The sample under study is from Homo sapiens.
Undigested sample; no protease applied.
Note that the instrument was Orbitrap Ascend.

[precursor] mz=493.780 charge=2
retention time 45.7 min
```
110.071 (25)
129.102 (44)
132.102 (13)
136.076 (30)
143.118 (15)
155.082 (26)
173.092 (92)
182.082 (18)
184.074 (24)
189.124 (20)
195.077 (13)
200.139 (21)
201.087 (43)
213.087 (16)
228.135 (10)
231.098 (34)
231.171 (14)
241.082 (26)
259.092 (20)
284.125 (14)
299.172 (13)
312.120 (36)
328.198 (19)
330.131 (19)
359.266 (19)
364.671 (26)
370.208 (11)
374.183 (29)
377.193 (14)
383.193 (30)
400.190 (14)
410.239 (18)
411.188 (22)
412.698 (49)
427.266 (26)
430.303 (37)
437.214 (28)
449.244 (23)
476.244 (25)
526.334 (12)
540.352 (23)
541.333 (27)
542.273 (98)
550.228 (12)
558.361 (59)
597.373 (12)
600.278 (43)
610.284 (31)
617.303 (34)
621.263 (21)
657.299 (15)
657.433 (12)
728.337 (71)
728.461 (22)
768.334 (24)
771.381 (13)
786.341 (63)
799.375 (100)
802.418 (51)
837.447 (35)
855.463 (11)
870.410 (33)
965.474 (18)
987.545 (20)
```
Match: EEAVQAKVL, 0.99
Mods: none
Chemical formula: C43H75N11O15
Theoretical neutral mass: 985.5444 Da
Bonds covered: 7 of 8
Residues the ladder does not order: none
Ion assignments:
558.361: y5
430.303: y4
312.120: b3-H2O
837.447: b8-H2O
231.098: a2
610.284: b6-H2O
541.333: y5-NH3
427.266: VQAK internal
241.082: b2-H2O
728.461: y7
411.188: b4-H2O
259.092: b2
328.198: QAK internal
330.131: b3
359.266: y3
231.171: y2
132.102: y1
299.172: AVQ internal
657.433: y6
855.463: b8
370.208: AVQA internal